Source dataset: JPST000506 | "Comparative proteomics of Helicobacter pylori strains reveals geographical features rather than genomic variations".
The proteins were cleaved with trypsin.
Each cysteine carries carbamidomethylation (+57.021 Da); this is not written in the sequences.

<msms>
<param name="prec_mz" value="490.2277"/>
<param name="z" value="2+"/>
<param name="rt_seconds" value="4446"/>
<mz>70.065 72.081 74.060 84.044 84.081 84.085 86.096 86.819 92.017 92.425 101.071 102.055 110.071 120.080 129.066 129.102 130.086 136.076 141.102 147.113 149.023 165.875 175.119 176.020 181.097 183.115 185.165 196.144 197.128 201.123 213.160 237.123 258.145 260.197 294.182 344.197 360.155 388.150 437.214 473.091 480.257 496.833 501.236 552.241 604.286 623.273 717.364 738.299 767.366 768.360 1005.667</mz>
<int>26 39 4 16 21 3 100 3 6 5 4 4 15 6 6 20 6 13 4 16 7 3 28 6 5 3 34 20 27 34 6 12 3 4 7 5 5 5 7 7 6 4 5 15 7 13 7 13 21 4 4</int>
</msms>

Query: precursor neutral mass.
It comes to 978.441 Da, via (m/z − 1.00728) × 2.

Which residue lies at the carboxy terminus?
It is arginine (R).

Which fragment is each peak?
175.119 is y1 | 437.214 is y3 | 552.241 is y4 | 623.273 is y5 | 738.299 is y6 | 101.071 is a1 | 84.044 is imm Q-NH3 | 86.096 is imm L/I | 120.080 is imm F

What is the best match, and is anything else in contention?
QIDADFDR, probability 0.99

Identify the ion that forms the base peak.
The signal at m/z 86.096 is annotated imm L/I: the immonium ion of leucine or isoleucine.

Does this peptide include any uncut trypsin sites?
Zero missed sites.